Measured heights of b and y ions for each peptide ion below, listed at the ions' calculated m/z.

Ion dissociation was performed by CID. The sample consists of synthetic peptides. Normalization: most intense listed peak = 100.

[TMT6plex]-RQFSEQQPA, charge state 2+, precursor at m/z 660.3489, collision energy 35
187.108	2	y2
386.271	2	b1
439.240	6	b5^2
503.269	13	b6^2
514.330	10	b2
567.299	100	b7^2
572.267	2	y5
615.825	11	b8^2
748.430	2	b4
806.368	4	y7
877.473	9	b5
1005.531	11	b6
1133.590	24	b7

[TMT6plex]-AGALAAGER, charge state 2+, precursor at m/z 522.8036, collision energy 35
175.119	52	y1
252.132	5	y5^2
301.207	28	b1
304.162	2	y2
308.674	12	y6^2
344.193	25	y7^2
358.229	13	b2
361.183	6	y3
429.266	39	b3
432.220	18	y4
503.257	32	y5
542.350	54	b4
613.387	100	b5
616.341	21	y6
684.424	77	b6
687.378	10	y7
741.446	43	b7
744.400	62	y8
870.488	100	b8

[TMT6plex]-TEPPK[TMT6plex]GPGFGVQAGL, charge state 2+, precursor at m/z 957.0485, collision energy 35
331.218	5	b1
388.219	3	y4
460.260	42	b2
487.287	3	y5
544.309	1	y6
557.313	3	b3
583.353	3	b7^2
611.863	6	b8^2
630.369	1	y11^2
654.366	2	b4
678.896	1	y12^2
685.398	20	b9^2
691.377	1	y7
713.908	26	b10^2
727.422	46	y13^2
748.399	1	y8
763.443	38	b11^2
791.943	4	y14^2
827.472	100	b12^2
845.452	16	y9
862.990	76	b13^2
891.501	55	b14^2
902.473	14	y10
1011.624	17	b5
1068.645	15	b6
1165.698	2	b7
1222.720	2	b8
1259.731	4	y11
1356.784	7	y12
1369.788	7	b9
1426.809	3	b10
1453.836	65	y13
1525.878	7	b11
1582.879	3	y14

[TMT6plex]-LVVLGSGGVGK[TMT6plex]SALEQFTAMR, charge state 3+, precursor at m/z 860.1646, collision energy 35
313.160	2	y5^2
343.254	29	b1
377.197	10	y3
441.711	4	y7^2
442.323	39	b2
478.244	6	y4
541.391	37	b3
577.287	4	y10^2
625.313	6	y5
654.475	33	b4
711.497	14	b5
713.463	31	b11^2
753.371	24	y6
755.916	10	y11^2
756.979	20	b12^2
784.427	24	y12^2
792.498	18	b13^2
798.529	18	b6
833.961	22	y13^2
849.040	20	b14^2
882.414	12	y7
890.982	10	y15^2
912.572	16	b8
913.561	20	b15^2
934.499	25	y16^2
963.009	86	y17^2
977.591	12	b16^2
995.498	16	y8
1011.640	16	b9
1019.551	65	y18^2
1051.125	12	b17^2
1066.535	20	y9
1068.661	51	b10
1101.649	25	b18^2
1118.620	100	y20^2
1137.167	10	b19^2
1153.567	16	y10
1202.687	27	b20^2
1567.846	4	y12

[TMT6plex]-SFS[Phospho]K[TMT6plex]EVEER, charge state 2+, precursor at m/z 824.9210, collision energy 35
266.640	13	y4^2
304.162	85	y2
317.202	14	b1
331.161	16	y5^2
433.204	37	y3
464.271	16	b2
494.767	5	b4^2
532.273	62	y4
559.288	6	b5^2
593.289	9	y7^2
608.823	7	b6^2
631.269	10	b3
661.315	81	y5
673.344	23	b7^2
737.865	33	b8^2
988.527	15	b4
1018.573	100	y6
1117.569	58	b5
1185.571	6	y7
1216.638	9	b6
1332.640	13	y8
1345.681	74	b7
1474.723	39	b8

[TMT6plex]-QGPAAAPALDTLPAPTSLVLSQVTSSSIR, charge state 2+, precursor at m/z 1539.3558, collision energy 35
462.267	1	y4
512.303	2	b3
549.299	2	y5
583.340	18	b4
650.347	4	y6
654.377	40	b5
725.414	55	b6
749.415	4	y7
822.467	2	b7
877.474	5	y8
893.504	10	b8
964.506	13	y9
979.052	1	y19^2
1006.588	13	b9
1077.590	15	y10
1121.615	52	b10
1128.626	1	y22^2
1176.658	10	y11
1212.671	1	y24^2
1222.663	14	b11
1248.189	1	y25^2
1289.742	6	y12
1332.234	1	y27^2
1335.747	33	b12
1360.745	3	y28^2
1376.774	5	y13
1432.800	3	b13
1477.822	3	y14
1503.837	13	b14
1574.875	32	y15
1645.912	6	y16
1701.937	2	b16
1742.965	100	y17
1788.969	1	b17
1856.049	13	y18
1902.053	2	b18
1957.096	55	y19

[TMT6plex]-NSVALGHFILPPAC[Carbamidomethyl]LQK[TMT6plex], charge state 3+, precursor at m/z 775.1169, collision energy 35
376.276	7	y1
431.245	1	b2
454.761	17	b7^2
473.273	5	y6^2
504.334	3	y2
521.799	63	y7^2
528.295	39	b8^2
530.314	3	b3
578.341	4	y8^2
584.837	85	b9^2
601.351	4	b4
617.418	4	y3
641.379	100	b10^2
689.906	4	b11^2
708.418	3	y10^2
714.435	6	b5
738.432	4	b12^2
848.486	3	y5
853.966	1	b14^2
862.000	2	y13^2
897.518	1	y14^2
908.515	5	b7
910.508	3	b15^2
945.539	10	y6
974.537	3	b16^2
990.569	1	y16^2
1042.592	87	y7
1055.583	2	b8
1155.676	10	y8
1168.668	3	b9
1268.760	3	y9
1281.752	17	b10

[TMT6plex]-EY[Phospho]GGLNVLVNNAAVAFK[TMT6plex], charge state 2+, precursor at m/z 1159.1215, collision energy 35
359.213	4	b1
376.276	47	y1
523.344	33	y2
532.309	1	y8^2
581.843	4	y9^2
594.381	55	y3
602.242	14	b2
638.385	3	y10^2
659.264	9	b3
693.450	31	y4
716.285	11	b4
764.487	19	y5
801.482	16	y13^2
829.369	28	b5
829.993	20	y14^2
835.524	28	y6
858.504	17	y15^2
943.412	37	b6
949.567	32	y7
1042.481	80	b7
1063.610	100	y8
1162.678	5	y9
1254.633	45	b9
1275.762	46	y10
1368.676	23	b10
1374.831	23	y11
1482.719	12	b11
1488.874	18	y12
1553.756	17	b12
1601.958	9	y13
1624.793	20	b13
1658.979	6	y14
1716.001	9	y15
1723.862	26	b14
1794.899	19	b15
1941.967	22	b16
1959.030	5	y16

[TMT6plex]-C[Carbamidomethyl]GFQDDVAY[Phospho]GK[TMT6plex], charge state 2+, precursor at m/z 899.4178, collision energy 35
376.276	19	y1
390.201	10	b1
433.297	14	y2
447.222	7	b2
594.291	15	b3
676.327	13	y3
722.349	17	b4
747.364	25	y4
837.376	100	b5
846.432	74	y5
952.403	82	b6
961.459	58	y6
1051.472	20	b7
1076.486	15	y7
1122.509	14	b8
1351.613	4	y9
1365.538	10	b9
1408.635	11	y10
1422.560	7	b10

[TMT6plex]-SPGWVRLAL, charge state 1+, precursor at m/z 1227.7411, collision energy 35
414.255	1	b2
471.276	9	b3
472.324	8	y4
571.393	7	y5
657.356	64	b4
756.424	66	b5
757.472	14	y6
814.493	8	y7
911.546	100	y8
912.525	99	b6
1025.609	31	b7
1096.646	80	b8